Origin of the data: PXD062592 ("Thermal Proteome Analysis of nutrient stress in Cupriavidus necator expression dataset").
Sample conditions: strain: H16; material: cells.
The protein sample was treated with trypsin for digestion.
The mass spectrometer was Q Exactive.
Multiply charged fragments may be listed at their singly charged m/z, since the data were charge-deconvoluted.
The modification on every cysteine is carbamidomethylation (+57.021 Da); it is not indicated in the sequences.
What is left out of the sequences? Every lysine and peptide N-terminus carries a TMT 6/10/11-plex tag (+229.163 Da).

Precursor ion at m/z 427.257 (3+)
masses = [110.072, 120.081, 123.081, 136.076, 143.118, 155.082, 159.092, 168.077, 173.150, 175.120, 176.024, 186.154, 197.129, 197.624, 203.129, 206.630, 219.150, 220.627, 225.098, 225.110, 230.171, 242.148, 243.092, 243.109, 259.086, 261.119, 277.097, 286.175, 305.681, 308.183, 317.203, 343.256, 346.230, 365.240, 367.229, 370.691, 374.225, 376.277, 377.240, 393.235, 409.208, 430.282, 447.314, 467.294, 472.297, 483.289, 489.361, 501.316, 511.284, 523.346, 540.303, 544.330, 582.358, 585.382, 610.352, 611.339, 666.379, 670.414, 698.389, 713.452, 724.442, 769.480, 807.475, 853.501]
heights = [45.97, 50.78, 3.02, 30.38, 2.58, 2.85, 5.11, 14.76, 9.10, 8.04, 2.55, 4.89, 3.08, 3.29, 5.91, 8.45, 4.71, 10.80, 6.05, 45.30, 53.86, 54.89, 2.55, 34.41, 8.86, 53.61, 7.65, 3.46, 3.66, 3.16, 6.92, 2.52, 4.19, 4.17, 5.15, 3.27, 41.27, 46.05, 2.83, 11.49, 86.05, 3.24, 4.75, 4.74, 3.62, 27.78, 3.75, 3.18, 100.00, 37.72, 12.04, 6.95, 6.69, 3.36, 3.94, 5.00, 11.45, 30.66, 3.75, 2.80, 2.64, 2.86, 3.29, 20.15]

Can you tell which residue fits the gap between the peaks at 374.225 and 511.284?
Delta = 137.059; match: histidine (H) (residue mass 137.059).

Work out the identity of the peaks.
110.07 immonium H, 120.08 immonium F, 230.17 tag ion, 305.68 b4²⁺, 317.20 b1, 346.23 a2, 374.23 b2, 376.28 y1, 483.29 a3, 511.28 b3, 523.35 y2, 582.36 a4, 610.35 b4, 670.41 y3, 769.48 y4

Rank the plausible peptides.
1) SGHVFFK (99%)